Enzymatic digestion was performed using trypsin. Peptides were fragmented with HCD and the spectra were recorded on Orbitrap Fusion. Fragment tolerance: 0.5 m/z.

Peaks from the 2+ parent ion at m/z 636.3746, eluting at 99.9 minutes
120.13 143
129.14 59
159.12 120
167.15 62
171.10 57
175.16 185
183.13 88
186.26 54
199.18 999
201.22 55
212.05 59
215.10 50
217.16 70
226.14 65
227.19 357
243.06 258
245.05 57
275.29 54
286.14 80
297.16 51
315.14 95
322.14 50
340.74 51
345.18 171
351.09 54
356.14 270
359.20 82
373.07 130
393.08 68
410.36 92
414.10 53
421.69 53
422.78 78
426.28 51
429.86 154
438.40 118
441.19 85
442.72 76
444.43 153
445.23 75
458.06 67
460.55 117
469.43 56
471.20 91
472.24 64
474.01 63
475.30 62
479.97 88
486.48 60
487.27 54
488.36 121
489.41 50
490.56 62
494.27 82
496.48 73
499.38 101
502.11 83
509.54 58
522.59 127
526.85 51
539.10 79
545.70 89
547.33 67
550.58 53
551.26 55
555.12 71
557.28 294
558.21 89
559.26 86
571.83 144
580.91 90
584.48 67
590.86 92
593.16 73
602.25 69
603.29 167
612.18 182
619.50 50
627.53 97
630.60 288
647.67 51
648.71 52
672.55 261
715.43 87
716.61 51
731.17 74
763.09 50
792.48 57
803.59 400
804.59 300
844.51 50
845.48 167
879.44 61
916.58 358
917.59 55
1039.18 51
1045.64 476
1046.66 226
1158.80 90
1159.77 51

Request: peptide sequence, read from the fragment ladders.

Precursor record: m/z 636.3746 | charge 2+ | neutral mass 1270.735 Da.

y-ion series, C-terminus onward, starting at 19.018 (water plus a proton):
y1 175.16: +156.14 = R
y3 345.18: +170.02 = tentatively A + V, or G + L/I, order unknown
y4 444.43: +99.25 = V
y5 557.28: +112.85 = L/I
y6 672.55: +115.27 = D
y7 803.59: +131.04 = M
y8 916.58: +112.99 = L/I
y9 1045.64: +129.06 = E
y10 1158.80: +113.16 = L/I
Step from the final y ion to the whole peptide (MH+): 112.94 = L/I

b series | from N-terminus | start H+ (1.007):
b2 227.19: +226.18 = tentatively E + P, or L/I + L/I, order unknown
b3 356.14: +128.95 = E
b4 469.43: +113.29 = L/I
b6 715.43: +246.00 = tentatively D + M, or F + V, or M(+15.99) + V, order unknown

So far the sequence reads LLELMDLV<gap 170.02>R, with masses in place of the unread parts. I and L are not distinguished.

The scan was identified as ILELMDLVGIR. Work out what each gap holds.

GI accounts for the 170.02 gap (calc. 170.106).
Total: 1270.732 Da calculated, 1270.735 Da from the precursor.

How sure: 0.99
Identified fragments: y1 175.16, a2 199.18, b2 227.19, y3 345.18, b3 356.14, y4-H2O 426.28, y4 444.43, b4 469.43, y5 557.28, y5 isotope 558.21, precursor-H2O++ 627.53, y6 672.55, b6 715.43, b6 isotope 716.61, y7 803.59, y8 916.58, y8 isotope 917.59, y9 1045.64, y9 isotope 1046.66, y10 1158.80, y10 isotope 1159.77